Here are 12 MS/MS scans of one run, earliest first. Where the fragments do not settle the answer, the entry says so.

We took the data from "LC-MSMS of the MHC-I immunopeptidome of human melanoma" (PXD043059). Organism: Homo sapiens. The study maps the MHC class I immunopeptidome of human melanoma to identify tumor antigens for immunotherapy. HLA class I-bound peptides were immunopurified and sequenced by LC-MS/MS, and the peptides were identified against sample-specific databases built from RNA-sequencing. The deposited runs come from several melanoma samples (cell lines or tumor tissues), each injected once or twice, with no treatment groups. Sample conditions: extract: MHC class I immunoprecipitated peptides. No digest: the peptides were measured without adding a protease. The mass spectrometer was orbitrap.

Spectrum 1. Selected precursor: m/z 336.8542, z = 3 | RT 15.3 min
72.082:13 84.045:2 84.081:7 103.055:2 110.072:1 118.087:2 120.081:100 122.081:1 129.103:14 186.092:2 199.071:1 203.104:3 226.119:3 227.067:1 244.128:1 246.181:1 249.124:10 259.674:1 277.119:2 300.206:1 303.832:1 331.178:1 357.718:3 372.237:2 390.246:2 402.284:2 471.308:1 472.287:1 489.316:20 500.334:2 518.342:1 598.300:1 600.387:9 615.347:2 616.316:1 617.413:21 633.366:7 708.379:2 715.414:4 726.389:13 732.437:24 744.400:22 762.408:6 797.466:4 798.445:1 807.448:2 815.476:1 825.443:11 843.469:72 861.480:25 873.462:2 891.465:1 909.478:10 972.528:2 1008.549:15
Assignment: FEDKSRKV - 99%
Fragment ions:
y1: 118.087
y2: 246.181
y3: 402.284
y4: 489.316
y5: 617.413
y6: 732.437
y7: 861.480
b2: 277.119
b7: 891.465
y4-H2O: 471.308
y4-NH3: 472.287
y5-NH3: 600.387
y5-H2O++: 300.206
y6-NH3: 715.414
y6-H2O++: 357.718
y7-H2O: 843.469
b7-H2O: 873.462
a2: 249.124
prec-NH3+++: 331.178
prec: 1008.549
int(DK): 244.128
int(KSR): 372.237
int(KSRK): 500.334
imm(V): 72.082
imm(E-H2O): 84.045
imm(K-NH3): 84.081
imm(F): 120.081

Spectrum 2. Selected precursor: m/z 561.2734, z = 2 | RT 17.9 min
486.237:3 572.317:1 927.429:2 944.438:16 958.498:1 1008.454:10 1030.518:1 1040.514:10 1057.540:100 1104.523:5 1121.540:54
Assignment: REAEM(+15.99)RNSI - 60%
Fragment ions:
b4: 486.237
y5-CH4SO: 572.317
prec: 1121.540

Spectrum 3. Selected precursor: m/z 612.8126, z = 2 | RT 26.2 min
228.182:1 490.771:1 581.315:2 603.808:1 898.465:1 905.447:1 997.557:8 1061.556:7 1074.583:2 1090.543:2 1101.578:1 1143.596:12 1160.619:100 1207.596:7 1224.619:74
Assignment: RVLM(+15.99)ERNQY - 60%
Fragment ions:
y7-CH4SO: 905.447
b7-NH3: 898.465
a2: 228.182
prec-H2O++: 603.808
prec: 1224.619

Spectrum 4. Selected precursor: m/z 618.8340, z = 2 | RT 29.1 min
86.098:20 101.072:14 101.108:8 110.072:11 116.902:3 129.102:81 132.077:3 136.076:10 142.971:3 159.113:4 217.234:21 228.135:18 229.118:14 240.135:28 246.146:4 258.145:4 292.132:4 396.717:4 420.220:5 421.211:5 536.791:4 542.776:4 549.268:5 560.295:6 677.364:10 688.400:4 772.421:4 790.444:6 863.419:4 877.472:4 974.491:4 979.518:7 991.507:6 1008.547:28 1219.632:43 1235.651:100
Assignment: KEYQKISNQV - 99%
Fragment ions:
y2: 246.146
y5: 560.295
y6: 688.400
y8: 979.518
b2: 258.145
b3: 421.211
b4: 549.268
b5: 677.364
b6: 790.444
b7: 877.472
b8: 991.507
y2-H2O: 228.135
y2-NH3: 229.118
b2-H2O: 240.135
b6-H2O: 772.421
b8-NH3: 974.491
a1: 101.108
imm(L/I): 86.098
imm(Q): 101.072
imm(Y): 136.076

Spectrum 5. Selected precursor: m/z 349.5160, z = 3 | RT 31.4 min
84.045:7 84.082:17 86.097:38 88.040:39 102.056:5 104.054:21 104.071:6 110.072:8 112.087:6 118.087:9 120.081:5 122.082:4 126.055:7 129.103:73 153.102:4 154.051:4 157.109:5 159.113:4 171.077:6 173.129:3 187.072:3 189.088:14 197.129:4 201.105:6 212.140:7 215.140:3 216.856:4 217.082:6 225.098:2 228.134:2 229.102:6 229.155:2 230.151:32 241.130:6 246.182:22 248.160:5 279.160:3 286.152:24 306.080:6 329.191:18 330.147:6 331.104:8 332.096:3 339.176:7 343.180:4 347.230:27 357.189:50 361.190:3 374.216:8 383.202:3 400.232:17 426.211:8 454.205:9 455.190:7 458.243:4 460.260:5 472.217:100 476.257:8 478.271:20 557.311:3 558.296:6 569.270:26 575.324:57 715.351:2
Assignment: READPMTKV - 99%
Fragment ions:
y1: 118.087
y2: 246.182
y3: 347.230
y4: 478.271
y5: 575.324
b2: 286.152
b3: 357.189
b4: 472.217
b5: 569.270
y2-NH3: 229.155
y4-H2O: 460.260
y5-H2O: 557.311
y5-NH3: 558.296
y5-H2O++: 279.160
b3-H2O: 339.176
b4-H2O: 454.205
b4-NH3: 455.190
a3: 329.191
int(AD): 187.072
int(PM-CO): 201.105
int(TK-H2O): 212.140
int(PM): 229.102
int(TK): 230.151
int(PMT): 330.147
int(MTK-H2O): 343.180
int(MTK): 361.190
int(PMTK): 458.243
imm(E-H2O): 84.045
imm(K-NH3): 84.082
imm(D): 88.040
imm(E): 102.056
imm(M): 104.054
imm(R-NH3): 112.087

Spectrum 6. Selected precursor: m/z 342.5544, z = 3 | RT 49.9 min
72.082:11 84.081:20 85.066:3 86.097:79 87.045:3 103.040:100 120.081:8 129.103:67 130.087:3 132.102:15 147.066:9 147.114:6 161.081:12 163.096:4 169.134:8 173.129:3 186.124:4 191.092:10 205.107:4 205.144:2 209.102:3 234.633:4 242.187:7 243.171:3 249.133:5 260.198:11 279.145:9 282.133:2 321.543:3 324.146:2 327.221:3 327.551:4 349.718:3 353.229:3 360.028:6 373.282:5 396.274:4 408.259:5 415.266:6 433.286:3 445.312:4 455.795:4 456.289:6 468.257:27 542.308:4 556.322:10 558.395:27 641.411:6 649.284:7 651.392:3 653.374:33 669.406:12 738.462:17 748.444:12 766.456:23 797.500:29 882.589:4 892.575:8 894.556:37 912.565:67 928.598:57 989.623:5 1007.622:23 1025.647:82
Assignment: PVRDGKIKL - 99%
Fragment ions:
y1: 132.102
y2: 260.198
y3: 373.282
y5: 558.395
y7++: 415.266
y8: 928.598
b3: 353.229
b4: 468.257
b4++: 234.633
b6: 653.374
b7: 766.456
b8: 894.556
y2-H2O: 242.187
y2-NH3: 243.171
y8-H2O++: 455.795
y8-NH3++: 456.289
b7-H2O: 748.444
a2: 169.134
a7: 738.462
prec: 1025.647
imm(V): 72.082
imm(K-NH3): 84.081
imm(L/I): 86.097

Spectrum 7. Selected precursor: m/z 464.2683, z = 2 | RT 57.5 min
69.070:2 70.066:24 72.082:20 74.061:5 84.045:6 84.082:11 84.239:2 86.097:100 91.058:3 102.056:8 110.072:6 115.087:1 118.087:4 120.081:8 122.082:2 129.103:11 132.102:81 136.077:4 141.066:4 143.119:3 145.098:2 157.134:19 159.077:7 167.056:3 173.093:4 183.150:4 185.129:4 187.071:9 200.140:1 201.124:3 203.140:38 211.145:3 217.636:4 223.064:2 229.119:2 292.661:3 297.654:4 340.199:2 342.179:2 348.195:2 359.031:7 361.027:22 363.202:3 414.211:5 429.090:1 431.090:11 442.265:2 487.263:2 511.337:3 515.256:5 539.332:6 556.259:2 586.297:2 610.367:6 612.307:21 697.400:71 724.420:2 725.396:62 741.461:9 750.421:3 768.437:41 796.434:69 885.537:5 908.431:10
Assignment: GEARTPLAI - 99%
Fragment ions:
y1: 132.102
y2: 203.140
y7: 741.461
b2: 187.071
b4: 414.211
b5: 515.256
b6: 612.307
b7: 725.396
b7++: 363.202
b8: 796.434
y2-H2O: 185.129
b6-H2O++: 297.654
a2: 159.077
a5: 487.263
a7: 697.400
a8: 768.437
int(PL-CO): 183.150
int(PL): 211.145
imm(P): 70.066
imm(T): 74.061
imm(E-H2O): 84.045
imm(L/I): 86.097
imm(E): 102.056

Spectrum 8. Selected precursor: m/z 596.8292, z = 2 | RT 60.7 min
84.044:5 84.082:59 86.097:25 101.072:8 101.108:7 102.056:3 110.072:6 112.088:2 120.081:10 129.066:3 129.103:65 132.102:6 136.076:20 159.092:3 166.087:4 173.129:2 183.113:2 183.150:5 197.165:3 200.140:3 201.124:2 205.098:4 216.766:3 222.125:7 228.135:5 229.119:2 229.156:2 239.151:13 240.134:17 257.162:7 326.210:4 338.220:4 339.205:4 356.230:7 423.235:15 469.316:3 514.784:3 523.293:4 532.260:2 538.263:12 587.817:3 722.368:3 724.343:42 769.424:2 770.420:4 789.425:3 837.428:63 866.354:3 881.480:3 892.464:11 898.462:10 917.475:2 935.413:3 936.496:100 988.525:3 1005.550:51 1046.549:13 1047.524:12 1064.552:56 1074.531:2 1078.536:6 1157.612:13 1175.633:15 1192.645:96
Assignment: KQVLWDRTF - 99%
Fragment ions:
y1: 166.087
y3: 423.235
y4: 538.263
y5: 724.343
y6: 837.428
y7: 936.496
y8: 1064.552
b2: 257.162
b3: 356.230
b4: 469.316
b6: 770.420
y8-H2O: 1046.549
y8-NH3: 1047.524
b2-H2O: 239.151
b2-NH3: 240.134
b3-H2O: 338.220
b3-NH3: 339.205
a1: 101.108
prec: 1192.645
int(QV-CO): 200.140
int(QV): 228.135
imm(Q-NH3): 84.044
imm(K-NH3): 84.082
imm(L/I): 86.097
imm(Q): 101.072
imm(R-NH3): 112.088
imm(F): 120.081
imm(W): 159.092

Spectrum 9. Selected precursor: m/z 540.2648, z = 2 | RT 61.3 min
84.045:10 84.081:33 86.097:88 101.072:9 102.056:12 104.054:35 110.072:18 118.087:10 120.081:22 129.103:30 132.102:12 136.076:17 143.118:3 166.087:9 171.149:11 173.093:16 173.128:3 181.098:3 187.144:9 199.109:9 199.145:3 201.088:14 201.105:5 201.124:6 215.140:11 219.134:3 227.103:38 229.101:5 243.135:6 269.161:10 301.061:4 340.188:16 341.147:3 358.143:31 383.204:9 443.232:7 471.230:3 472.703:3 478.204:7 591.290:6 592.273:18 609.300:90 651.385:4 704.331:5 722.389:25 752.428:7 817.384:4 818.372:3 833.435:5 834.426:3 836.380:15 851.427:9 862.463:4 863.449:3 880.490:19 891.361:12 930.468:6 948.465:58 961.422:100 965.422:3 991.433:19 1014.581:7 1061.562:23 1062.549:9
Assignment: MPEIPENHL - 99%
Fragment ions:
y1: 132.102
y2: 269.161
y3: 383.204
y5: 609.300
y6: 722.389
y7: 851.427
b2: 229.101
b3: 358.143
b4: 471.230
y5-H2O: 591.290
y5-NH3: 592.273
y8-H2O: 930.468
a2: 201.105
a4: 443.232
int(PE-CO): 199.109
int(EI-CO): 215.140
int(PE): 227.103
int(EI): 243.135
int(PEI): 340.188
int(PEN): 341.147
int(PENH): 478.204
imm(E-H2O): 84.045
imm(L/I): 86.097
imm(E): 102.056
imm(M): 104.054
imm(H): 110.072

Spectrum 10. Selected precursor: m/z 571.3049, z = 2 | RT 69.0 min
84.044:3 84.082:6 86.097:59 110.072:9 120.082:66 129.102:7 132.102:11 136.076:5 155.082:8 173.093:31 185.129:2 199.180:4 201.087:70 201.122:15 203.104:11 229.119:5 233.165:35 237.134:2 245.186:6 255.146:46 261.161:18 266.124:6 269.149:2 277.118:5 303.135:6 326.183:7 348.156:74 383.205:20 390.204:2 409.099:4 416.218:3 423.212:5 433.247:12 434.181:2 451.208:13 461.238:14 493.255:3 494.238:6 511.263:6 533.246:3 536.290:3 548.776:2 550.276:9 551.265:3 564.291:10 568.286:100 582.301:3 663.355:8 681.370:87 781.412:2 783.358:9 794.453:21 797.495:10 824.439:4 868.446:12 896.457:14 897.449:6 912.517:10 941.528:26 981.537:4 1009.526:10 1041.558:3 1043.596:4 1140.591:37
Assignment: AEFLIGQGAHV - 99%
Fragment ions:
y2: 255.146
y3: 326.183
y4: 383.205
y5: 511.263
y6: 568.286
y7: 681.370
y8: 794.453
y9: 941.528
b2: 201.087
b3: 348.156
b4: 461.238
y2-H2O: 237.134
y5-NH3: 494.238
a2: 173.093
a4: 433.247
int(FL-CO): 233.165
int(FL): 261.161
int(GAH): 266.124
int(EF): 277.118
int(EFL): 390.204
imm(E-H2O): 84.044
imm(L/I): 86.097
imm(H): 110.072
imm(F): 120.082

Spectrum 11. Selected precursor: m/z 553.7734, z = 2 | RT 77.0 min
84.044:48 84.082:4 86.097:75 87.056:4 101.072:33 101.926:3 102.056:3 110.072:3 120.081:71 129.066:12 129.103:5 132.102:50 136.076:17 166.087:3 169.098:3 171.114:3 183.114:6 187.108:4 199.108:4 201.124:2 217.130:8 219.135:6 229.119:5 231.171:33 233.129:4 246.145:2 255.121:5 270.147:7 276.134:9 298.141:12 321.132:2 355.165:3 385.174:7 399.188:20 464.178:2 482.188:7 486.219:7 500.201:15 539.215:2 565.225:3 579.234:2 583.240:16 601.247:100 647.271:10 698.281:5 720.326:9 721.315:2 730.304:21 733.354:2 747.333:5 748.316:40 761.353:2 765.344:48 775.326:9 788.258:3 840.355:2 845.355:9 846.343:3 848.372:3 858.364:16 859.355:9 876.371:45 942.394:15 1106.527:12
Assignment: TPAESDFQVL - 99%
Fragment ions:
y1: 132.102
y2: 231.171
b2: 199.108
b3: 270.147
b4: 399.188
b5: 486.219
b6: 601.247
b7: 748.316
b8: 876.371
b6-H2O: 583.240
b7-H2O: 730.304
b8-H2O: 858.364
b8-NH3: 859.355
a2: 171.114
a7: 720.326
int(PA): 169.098
int(FQ): 276.134
int(PAE): 298.141
int(PAES): 385.174
int(PAESD): 500.201
int(PAESDF): 647.271
imm(E-H2O): 84.044
imm(L/I): 86.097
imm(Q): 101.072
imm(E): 102.056
imm(F): 120.081

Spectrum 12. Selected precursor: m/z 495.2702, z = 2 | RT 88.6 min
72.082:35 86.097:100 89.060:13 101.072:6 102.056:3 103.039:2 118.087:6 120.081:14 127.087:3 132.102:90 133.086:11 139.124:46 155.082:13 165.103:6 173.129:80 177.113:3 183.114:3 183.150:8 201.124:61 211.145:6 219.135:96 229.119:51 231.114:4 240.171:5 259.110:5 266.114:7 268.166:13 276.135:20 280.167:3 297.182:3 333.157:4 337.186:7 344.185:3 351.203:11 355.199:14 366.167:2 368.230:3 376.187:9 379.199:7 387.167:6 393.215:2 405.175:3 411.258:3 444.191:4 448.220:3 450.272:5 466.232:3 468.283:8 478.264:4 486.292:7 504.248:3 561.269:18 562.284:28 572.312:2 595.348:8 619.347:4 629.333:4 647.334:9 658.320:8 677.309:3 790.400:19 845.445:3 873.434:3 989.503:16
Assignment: VEFQGPLSI - 99%
Fragment ions:
y1: 132.102
y2: 219.135
y5: 486.292
b2: 229.119
b3: 376.187
b4: 504.248
b5: 561.269
b6: 658.320
y4-H2O: 411.258
y5-H2O: 468.283
y8-NH3: 873.434
a2: 201.124
int(GP-CO): 127.087
int(GP): 155.082
int(PL-CO): 183.150
int(PL): 211.145
int(GPL): 268.166
int(FQ): 276.135
int(FQG): 333.157
int(GPLS): 355.199
int(EFQ-H2O): 387.167
int(EFQ): 405.175
imm(V): 72.082
imm(L/I): 86.097
imm(Q): 101.072
imm(E): 102.056
imm(F): 120.081